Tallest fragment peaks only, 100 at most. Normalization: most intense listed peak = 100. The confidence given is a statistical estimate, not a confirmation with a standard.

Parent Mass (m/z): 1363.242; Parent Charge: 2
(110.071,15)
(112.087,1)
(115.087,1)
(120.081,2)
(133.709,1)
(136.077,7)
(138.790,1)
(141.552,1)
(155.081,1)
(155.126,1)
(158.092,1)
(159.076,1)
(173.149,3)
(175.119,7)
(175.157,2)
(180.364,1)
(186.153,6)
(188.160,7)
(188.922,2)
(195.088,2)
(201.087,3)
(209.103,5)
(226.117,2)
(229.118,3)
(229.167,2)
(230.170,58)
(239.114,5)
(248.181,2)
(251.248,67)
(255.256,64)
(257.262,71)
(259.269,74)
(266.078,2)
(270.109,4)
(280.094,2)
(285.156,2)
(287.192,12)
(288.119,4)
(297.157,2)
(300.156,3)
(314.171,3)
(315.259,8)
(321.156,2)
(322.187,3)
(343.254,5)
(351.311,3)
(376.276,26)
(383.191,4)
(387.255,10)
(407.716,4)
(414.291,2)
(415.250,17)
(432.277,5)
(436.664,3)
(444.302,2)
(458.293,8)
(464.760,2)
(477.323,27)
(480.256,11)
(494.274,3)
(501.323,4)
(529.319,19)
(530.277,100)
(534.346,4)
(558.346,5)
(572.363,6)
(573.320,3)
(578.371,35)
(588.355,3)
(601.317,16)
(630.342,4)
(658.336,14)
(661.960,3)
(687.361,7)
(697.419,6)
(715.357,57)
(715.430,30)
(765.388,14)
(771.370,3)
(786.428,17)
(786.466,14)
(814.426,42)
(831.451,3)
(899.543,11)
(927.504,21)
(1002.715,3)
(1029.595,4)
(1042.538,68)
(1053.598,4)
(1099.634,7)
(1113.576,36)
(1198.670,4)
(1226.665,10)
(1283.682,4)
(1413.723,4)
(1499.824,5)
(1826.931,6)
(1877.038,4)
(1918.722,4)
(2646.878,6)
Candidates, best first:
1) (+229.16)-GQDAGGVLDAIGETIAEIAHTTK(+229.16), probability 0.99
Molecular formula: C112[13C]8H199N29[15N]2O40
Calculated mass: 2724.4700 Da
Bonds covered: 19 of 22
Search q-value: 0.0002
Fragment annotation:
376.276: y(1)
477.323: y(2)
578.371: y(3)
715.430: y(4)
786.466: y(5)
899.543: y(6)
1099.634: y(8)
1499.824: y(12)
287.192: b(1)
415.250: b(2)
530.277: b(3)
601.317: b(4)
658.336: b(5)
715.357: b(6)
814.426: b(7)
927.504: b(8)
1042.538: b(9)
1113.576: b(10)
1226.665: b(11)
1283.682: b(12)
1826.931: b(17)
697.419: y(4)-H2O
387.255: a(2)
573.320: a(4)
630.342: a(5)
687.361: a(6)
786.428: a(7)
1198.670: a(11)
201.087: AE internal
209.103: AH internal
229.118: LD internal
239.114: HT internal
270.109: GET-H2O internal
285.156: AGGV internal
288.119: GET internal
300.156: LDA internal
314.171: IAE internal
322.187: IAH internal
110.071: Imm-H
230.170: tag ion

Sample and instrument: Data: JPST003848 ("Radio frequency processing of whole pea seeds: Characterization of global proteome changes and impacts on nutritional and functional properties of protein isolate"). Material from Lathyrus oleraceus subsp. oleraceus was analysed. Sample conditions: material: seed protein isolate. Proteins were proteolysed with trypsin. Instrument = Q Exactive.